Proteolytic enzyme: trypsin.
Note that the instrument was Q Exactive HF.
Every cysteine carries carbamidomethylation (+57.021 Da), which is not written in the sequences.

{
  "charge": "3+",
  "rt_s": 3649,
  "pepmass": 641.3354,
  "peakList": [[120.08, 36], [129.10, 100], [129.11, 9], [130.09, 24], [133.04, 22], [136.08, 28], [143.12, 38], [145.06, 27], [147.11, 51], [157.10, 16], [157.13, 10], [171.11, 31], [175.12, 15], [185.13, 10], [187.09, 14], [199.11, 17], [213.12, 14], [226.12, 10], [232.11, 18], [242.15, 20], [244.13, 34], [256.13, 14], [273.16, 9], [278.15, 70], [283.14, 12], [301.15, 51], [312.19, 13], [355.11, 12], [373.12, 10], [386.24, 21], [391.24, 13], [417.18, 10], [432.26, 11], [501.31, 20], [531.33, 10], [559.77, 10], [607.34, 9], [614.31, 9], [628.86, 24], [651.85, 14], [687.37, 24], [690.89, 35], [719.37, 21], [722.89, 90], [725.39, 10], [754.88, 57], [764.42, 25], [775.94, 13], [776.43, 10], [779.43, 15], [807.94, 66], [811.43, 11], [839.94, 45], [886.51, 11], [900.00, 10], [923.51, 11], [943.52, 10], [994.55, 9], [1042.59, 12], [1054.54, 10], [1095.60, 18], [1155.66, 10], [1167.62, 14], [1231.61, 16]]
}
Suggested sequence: SGVGIAAM(ox)SVM(ox)RPELIMK
Estimated probability: 0.99
Modifications: oxidation on M8 and oxidation on M11
Chemical formula: C81H144N22O25S3
Calculated mass: 1920.9835 Da
Order not fixed by the main ion series: S1-G2, A7-M11, R12-L15
Peak annotations:
m/z 129.10: y1-H2O
m/z 722.89: y13-CH4SO^2
m/z 278.15: y2
m/z 807.94: y15-CH4SO^2
m/z 754.88: y13^2
m/z 147.11: y1
m/z 301.15: b4
m/z 839.94: y15^2
m/z 244.13: b3
m/z 145.06: b2
m/z 130.09: y1-NH3
m/z 687.37: y12-CH4SO^2
m/z 719.37: y12^2
m/z 242.15: int GIA
m/z 779.43: y14-CH4SO^2
m/z 391.24: y3
m/z 283.14: b4-H2O
m/z 886.51: y7
m/z 811.43: y14^2
m/z 1155.66: y10-CH4SO
m/z 226.12: b3-H2O
m/z 273.16: a4
m/z 129.11: immonium R